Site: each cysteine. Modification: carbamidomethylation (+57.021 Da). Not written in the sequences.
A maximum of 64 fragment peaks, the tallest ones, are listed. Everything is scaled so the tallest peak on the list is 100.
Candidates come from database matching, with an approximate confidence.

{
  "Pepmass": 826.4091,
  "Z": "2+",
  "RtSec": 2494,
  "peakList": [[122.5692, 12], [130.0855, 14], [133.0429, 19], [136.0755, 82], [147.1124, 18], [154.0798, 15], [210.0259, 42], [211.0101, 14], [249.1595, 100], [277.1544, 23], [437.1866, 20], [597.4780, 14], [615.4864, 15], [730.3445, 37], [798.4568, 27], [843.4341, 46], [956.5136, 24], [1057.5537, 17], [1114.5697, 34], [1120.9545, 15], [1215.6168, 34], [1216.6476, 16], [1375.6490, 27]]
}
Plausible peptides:
* YICTGTLLNNGNSPK - near certain
Modifications: only the fixed ones
Monoisotopic mass: 1650.8036 Da
Bond coverage: 8 of 14
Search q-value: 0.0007
Observed mass: 1650.804 Da
Marked peaks:
  249.1595 a2
  136.0755 imm(Y)
  843.4341 y8
  730.3445 y7
  1114.5697 y11
  1215.6168 y12
  1375.6490 y13
  956.5136 y9
  277.1544 b2
  437.1866 b3
  133.0429 imm(C(cam))
  147.1124 y1
  1057.5537 y10
  130.0855 y1-NH3

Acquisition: The peptides come from proteins digested with trypsin. The instrument was Q Exactive, and the fragmentation method was HCD.